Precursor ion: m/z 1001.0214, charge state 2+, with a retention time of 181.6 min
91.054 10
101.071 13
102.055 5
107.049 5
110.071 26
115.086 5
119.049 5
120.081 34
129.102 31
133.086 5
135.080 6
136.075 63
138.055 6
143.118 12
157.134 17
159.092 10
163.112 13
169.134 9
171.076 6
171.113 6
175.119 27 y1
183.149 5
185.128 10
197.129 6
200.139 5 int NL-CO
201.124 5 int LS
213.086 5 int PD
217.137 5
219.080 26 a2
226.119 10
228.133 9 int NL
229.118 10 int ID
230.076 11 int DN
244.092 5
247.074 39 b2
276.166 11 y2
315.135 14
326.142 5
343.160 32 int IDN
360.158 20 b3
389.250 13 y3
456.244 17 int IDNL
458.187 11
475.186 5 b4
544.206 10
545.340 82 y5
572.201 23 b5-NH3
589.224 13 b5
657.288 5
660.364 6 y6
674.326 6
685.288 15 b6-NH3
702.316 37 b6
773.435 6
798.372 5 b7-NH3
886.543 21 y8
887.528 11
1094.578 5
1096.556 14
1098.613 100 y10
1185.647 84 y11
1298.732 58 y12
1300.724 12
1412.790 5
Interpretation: DMIDNLLSPDLIDGVLTR with an M+1 precursor, 0.90
Modifications: none; Chemical formula: C86H146N22O30S; Matched intensity: 61%; Protein: Glia-derived nexin (SERPINE2, P07093); Residues: 163-180; Taxon: Homo sapiens; Stretches of unproven order: D1-M2, P9-D10, G14-V15

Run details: Source organism: Homo sapiens. The proteins underwent trypsin digestion. The fragments were produced by HCD.